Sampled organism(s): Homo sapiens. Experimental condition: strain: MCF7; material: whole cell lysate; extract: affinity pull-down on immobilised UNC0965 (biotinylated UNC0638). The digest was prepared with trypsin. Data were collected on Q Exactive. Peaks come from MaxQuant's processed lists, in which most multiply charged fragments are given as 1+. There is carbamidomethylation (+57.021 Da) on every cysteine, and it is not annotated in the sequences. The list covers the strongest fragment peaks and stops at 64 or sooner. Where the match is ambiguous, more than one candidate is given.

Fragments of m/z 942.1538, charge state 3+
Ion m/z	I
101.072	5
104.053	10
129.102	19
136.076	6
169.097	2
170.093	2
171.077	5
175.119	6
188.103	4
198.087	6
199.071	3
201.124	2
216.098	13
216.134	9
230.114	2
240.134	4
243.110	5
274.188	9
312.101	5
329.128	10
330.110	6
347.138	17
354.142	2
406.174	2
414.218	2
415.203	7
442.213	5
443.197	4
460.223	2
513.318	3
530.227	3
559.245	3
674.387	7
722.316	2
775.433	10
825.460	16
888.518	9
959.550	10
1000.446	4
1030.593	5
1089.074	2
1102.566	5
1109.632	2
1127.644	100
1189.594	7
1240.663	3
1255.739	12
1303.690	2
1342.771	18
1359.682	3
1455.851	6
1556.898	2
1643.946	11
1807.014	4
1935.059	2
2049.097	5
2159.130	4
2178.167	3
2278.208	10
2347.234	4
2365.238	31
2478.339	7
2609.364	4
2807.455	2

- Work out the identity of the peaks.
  {"a_1+": 101.072, "M immonium": 104.053, "Y immonium": 136.076, "PA internal": 169.097, "y_1+": 175.119, "a_2+": 188.103, "b_2-H2O+": 198.087, "b_2-NH3+": 199.071, "IS internal": 201.124, "b_2+": 216.098, "SK internal": 216.134, "TQ internal": 230.114, "PAA internal": 240.134, "QN internal": 243.110, "y_2+": 274.188, "b_3-H2O+": 329.128, "b_3-NH3+": 330.110, "b_3+": 347.138, "NQY internal": 406.174, "b_4-H2O+": 442.213, "b_4-NH3+": 443.197, "b_4+": 460.223, "b_5-NH3+": 530.227, "y_6+": 674.387, "y_7+": 775.433, "y_8+": 888.518, "y_9+": 959.550, "b_9-H2O+": 1000.446, "y_10+": 1030.593, "y_20++": 1089.074, "y_11-H2O+": 1109.632, "y_11+": 1127.644, "y_12+": 1255.739, "y_13+": 1342.771, "y_14+": 1455.851, "y_15+": 1556.898, "y_16+": 1643.946, "y_17+": 1807.014, "y_18+": 1935.059, "y_19+": 2049.097, "y_20-H2O+": 2159.130, "y_21+": 2278.208, "y_22-H2O+": 2347.234, "y_22+": 2365.238, "y_23+": 2478.339, "y_24+": 2609.364}

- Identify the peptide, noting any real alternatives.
  QSMISTQNQYSTLSKPAALTGTLEVR [secure]

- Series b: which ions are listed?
  b2, b3 and b4.

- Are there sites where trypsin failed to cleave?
  The peptide contains none.

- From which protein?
  Serine/threonine-protein kinase N2 (PKN2, Q16513), residues 309 to 334.

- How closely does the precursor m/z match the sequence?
  We calculate m/z 942.1552, so the error is -1.4 ppm.